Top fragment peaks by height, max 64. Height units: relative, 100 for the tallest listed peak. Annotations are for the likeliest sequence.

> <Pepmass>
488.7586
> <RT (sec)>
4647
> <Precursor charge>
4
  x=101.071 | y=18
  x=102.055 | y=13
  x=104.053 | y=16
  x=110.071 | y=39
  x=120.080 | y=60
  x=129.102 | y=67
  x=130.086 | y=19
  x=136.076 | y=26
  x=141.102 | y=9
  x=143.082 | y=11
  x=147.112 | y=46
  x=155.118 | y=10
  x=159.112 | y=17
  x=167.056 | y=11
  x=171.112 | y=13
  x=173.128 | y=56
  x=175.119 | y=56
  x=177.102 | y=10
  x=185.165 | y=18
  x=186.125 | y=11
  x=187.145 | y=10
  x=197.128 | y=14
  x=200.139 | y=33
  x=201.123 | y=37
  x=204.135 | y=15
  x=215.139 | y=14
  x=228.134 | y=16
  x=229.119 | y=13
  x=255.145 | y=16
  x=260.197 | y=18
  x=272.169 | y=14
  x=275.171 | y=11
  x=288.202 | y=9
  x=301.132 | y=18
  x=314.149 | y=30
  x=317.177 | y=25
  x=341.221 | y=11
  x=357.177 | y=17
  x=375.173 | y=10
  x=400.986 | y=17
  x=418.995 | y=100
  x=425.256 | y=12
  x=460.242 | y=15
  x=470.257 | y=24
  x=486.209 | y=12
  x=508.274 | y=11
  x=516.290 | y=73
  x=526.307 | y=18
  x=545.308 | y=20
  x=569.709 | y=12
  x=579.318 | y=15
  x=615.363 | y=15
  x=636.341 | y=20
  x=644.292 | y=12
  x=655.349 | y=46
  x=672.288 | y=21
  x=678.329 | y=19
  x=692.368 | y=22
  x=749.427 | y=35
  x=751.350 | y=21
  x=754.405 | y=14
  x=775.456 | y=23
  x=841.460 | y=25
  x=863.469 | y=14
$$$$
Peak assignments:
m/z 101.071: imm. Q
m/z 102.055: imm. E
m/z 110.071: imm. H
m/z 175.119: y1+
m/z 185.165: a2+
m/z 255.145: y4-NH3++
m/z 341.221: b3+
m/z 425.256: y3+
m/z 470.257: b4+
m/z 526.307: y4+
m/z 655.349: y5+
m/z 841.460: y7+
Top hit: LVQEVQELGDSVETLHR
P(correct): 90%
Modifications: none | Molecular formula: C83H138N24O30 | Monoisotopic mass: 1951.0011 Da | Bonds covered: 7 of 16 | Protein match: Tektin (g.23911, A0A1B6GN08) | Protein positions: 436-452

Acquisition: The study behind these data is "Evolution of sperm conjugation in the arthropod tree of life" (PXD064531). The sample: organism: Cuerna striata; material: spermatostyles (pooled from several males); extract: SDS-PAGE gel slice, in-gel tryptic digest; fraction: gel slice 3. Digested with trypsin. The peptides were measured on Orbitrap Fusion Lumos.